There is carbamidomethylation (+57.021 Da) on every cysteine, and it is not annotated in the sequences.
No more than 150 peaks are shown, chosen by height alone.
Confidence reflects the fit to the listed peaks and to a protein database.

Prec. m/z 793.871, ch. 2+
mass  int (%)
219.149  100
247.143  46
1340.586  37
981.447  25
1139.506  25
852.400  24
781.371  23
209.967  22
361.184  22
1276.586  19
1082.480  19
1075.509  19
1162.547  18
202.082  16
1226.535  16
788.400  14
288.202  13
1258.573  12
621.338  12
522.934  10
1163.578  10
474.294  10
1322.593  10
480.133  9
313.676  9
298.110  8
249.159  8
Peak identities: 288.202 is y2, 474.294 is y4, 621.338 is y5, 781.371 is y6, 852.400 is y7, 981.447 is y8, 1082.480 is y9, 1139.506 is y10, 1226.535 is y11, 1340.586 is y12, 247.143 is b2, 361.184 is b3, 788.400 is y7-CH4SO, 1075.509 is y10-CH4SO, 1162.547 is y11-CH4SO, 1276.586 is y12-CH4SO, 1322.593 is y12-H2O, 219.149 is a2, 202.082 is internal NS
Proposed peptides:
1. FVNSGTEACM[Oxidation]SVLR - 99%
Elemental formula: C65H107N19O23S2
Monoisotopic mass: 1585.7229 Da
Explained intensity: 84%
Bonds covered: 10 of 13
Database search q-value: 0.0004
Neutral mass: 1585.727 Da

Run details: The study covers Synechococcus sp. and Picosynechococcus sp. PCC 7002. Sample details: strain: PCC 7002; material: cells; medium: A+ medium, 37 °C, continuous light; treatment: biotin-phenol 2.5 mM 30 min then H2O2 10 mM 1 min (APEX2 labelling); extract: streptavidin enrichment of biotinylated proteins, on-bead trypsin digest. The proteins underwent trypsin digestion. Run on Q Exactive HF-X. These are deconvoluted peaks, so an ion of higher charge, the precursor included, can appear at its 1+ m/z.